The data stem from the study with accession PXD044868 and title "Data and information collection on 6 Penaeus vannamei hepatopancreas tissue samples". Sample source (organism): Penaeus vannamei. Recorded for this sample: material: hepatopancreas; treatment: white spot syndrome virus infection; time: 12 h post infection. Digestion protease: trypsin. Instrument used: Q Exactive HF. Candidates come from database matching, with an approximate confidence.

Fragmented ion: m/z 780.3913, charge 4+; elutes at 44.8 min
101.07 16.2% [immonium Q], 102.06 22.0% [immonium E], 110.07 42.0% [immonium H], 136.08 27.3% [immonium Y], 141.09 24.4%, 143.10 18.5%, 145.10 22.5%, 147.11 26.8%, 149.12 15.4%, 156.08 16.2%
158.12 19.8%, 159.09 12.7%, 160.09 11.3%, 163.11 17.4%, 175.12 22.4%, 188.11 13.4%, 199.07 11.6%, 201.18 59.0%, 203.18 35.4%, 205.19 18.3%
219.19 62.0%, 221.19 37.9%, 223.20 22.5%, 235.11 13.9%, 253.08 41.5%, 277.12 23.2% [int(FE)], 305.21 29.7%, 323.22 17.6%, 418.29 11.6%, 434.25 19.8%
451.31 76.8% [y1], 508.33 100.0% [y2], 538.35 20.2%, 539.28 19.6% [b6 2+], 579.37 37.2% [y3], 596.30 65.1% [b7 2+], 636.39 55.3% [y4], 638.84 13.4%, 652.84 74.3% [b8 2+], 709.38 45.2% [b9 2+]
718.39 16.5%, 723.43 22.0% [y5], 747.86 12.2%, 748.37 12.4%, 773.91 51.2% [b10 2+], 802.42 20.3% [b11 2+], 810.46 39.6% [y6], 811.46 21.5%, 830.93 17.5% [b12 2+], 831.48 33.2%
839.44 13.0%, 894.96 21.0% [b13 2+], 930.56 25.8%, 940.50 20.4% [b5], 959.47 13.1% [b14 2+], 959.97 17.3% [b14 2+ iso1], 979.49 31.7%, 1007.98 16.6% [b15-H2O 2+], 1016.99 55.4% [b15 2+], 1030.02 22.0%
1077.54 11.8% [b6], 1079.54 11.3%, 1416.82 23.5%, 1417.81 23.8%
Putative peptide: [iTRAQ8plex]-EIETYHNLLEGGQEDFESSGAGK[iTRAQ8plex]
Conf.: 99%
Modified residues: an iTRAQ 8-plex tag on the N-terminus and an iTRAQ 8-plex tag on K23
Theoretical neutral mass: 3117.5352 Da
Protein match: Keratin, type I cytoskeletal 9 (KRT9, P35527)
Protein positions: 450-472
Species: Homo sapiens
Stretches of unproven order: E1-Y5, F16-E17